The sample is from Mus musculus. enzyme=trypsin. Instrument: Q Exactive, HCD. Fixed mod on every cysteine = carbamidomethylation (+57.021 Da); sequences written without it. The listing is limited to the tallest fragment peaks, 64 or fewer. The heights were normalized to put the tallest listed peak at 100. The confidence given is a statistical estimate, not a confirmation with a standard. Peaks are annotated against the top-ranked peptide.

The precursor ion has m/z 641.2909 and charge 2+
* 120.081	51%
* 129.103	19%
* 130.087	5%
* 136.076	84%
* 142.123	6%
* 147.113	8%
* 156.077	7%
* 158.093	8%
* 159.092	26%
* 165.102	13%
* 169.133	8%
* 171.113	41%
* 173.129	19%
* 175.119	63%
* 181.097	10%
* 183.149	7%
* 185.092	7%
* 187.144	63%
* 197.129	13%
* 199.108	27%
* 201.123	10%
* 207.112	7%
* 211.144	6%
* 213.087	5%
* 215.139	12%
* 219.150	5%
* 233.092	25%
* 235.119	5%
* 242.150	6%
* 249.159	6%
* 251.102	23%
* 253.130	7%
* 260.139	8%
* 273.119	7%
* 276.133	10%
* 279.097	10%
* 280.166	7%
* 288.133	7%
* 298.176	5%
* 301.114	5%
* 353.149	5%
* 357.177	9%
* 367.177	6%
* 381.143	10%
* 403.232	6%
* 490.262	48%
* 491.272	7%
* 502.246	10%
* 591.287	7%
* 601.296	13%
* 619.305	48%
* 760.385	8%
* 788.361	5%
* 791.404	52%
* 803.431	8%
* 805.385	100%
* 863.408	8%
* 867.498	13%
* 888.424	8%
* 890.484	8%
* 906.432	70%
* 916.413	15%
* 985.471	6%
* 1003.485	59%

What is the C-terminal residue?
R, that is, arginine.

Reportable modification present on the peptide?
Modifications to report: none.

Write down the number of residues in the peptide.
Its length is 10 residues.

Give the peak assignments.
y1 (175.119); y3 (403.232); y4 (490.262); y5 (619.305); y6 (805.385); y7 (906.432); y8 (1003.485); y8++ (502.246); b2 (279.097); y1-NH3 (158.093); y2-NH3 (273.119); y5-H2O (601.296); y6-NH3 (788.361); y7-H2O (888.424); y8-H2O (985.471); a2 (251.102); internal PT-CO (171.113); internal SL-CO (173.129); internal PT-H2O (181.097); internal DP-CO (185.092); internal PT (199.108); internal SL (201.123); internal DP (213.087); internal TW-CO (260.139); internal TW (288.133); imm Y (136.076); imm W (159.092)

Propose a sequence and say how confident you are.
YDPTWESLDR, near certain, 99%

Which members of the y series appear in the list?
y1, y3, y4, y5, y6, y7 and y8.

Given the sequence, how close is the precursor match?
The theoretical value, m/z 641.2909, yields a relative error of -0.1 ppm.

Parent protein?
Plasma alpha-L-fucosidase (Fuca2, Q99KR8), residues 28 to 37.